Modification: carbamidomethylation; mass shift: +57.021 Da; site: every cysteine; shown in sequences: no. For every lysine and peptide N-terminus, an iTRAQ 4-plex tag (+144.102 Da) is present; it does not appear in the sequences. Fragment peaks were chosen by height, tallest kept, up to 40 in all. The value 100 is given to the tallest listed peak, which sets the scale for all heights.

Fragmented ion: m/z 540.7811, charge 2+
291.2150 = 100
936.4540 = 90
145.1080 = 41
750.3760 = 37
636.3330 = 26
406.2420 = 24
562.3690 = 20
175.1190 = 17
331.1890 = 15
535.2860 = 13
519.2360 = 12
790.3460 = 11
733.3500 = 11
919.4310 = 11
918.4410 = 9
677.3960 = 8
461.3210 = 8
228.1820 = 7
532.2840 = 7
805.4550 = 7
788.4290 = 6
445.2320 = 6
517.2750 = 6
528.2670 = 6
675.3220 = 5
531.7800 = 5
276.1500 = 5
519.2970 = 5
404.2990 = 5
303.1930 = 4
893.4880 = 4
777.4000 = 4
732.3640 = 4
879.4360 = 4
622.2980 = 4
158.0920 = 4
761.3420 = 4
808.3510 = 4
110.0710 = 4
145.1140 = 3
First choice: GSGLSMSAAR
P(correct): 80%
Fragment annotation: y1+ = 175.12; y6+ = 622.30; y9+ = 879.44; y1-NH3+ = 158.09; precursor-H2O++ = 531.78; cleaved tag = 145.11

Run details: The biological material was derived from Mus musculus. The sample: material: sperm; itraq mix: Cmtm4 knockout and wild type. Digested with trypsin. Run on Q Exactive.